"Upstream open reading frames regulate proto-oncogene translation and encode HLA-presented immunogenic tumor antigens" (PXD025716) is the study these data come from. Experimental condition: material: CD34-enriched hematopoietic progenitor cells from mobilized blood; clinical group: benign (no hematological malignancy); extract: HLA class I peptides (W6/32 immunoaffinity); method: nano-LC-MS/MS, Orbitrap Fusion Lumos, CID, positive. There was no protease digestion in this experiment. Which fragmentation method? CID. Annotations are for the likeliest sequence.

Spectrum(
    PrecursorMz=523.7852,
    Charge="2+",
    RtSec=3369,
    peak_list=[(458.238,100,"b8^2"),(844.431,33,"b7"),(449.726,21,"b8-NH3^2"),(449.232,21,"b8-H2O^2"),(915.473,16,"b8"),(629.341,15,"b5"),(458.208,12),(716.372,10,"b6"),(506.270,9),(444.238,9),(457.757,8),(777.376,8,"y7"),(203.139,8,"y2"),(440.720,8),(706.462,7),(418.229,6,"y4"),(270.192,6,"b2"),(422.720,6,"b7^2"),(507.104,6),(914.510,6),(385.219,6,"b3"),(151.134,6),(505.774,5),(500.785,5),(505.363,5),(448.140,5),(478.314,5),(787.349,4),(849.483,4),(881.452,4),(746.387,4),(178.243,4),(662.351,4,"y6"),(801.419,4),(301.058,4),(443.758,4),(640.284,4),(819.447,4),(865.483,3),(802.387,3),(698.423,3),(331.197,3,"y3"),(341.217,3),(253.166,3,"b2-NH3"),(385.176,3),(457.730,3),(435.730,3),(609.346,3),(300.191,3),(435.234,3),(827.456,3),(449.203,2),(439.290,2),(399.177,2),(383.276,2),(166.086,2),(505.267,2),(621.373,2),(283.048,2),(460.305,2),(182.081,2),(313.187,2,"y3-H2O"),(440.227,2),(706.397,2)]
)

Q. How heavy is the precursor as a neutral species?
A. It is 1045.556 Da, since (m/z − 1.00728) × 2 gives that value.

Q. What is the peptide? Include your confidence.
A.
1) LRDPFSQAL (99%)

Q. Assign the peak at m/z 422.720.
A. m/z 422.720 represents b7^2, namely the first 7 residues (LRDPFSQ), charge 2+.

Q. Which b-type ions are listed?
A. b2, b3, b5, b6, b7 and b8.